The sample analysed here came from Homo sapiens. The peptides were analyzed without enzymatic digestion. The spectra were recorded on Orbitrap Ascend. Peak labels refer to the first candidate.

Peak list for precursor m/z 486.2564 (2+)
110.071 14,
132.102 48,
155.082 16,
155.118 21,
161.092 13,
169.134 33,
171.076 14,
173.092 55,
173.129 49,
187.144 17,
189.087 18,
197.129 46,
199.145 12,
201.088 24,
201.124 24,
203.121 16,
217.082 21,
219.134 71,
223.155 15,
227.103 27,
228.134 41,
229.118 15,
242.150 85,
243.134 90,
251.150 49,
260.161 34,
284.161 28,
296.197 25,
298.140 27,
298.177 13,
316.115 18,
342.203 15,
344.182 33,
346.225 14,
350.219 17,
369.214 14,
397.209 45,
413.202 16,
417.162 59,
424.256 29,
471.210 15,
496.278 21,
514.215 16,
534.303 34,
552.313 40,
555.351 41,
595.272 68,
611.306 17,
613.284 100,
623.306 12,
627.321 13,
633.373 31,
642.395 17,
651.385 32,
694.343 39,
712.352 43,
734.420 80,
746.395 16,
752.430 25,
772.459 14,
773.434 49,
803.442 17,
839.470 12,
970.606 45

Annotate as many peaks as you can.
132.102 → y1 +L
260.161 → y2 +Q
555.351 → y5 +PVV
201.088 → b2 +AE
316.115 → b3 +D
417.162 → b4 +T
514.215 → b5 +P
613.284 → b6 +V
712.352 → b7 +V
242.150 → y2-H2O
243.134 → y2-NH3
342.203 → y3-NH3
595.272 → b6-H2O
694.343 → b7-H2O
173.092 → a2
296.197 → int. PVV
298.177 → int. TPV
413.202 → int. DTPV
424.256 → int. PVVQ

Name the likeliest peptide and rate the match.
1. AEDTPVVQL [0.99]

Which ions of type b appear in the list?
b2, b3, b4, b5, b6 and b7.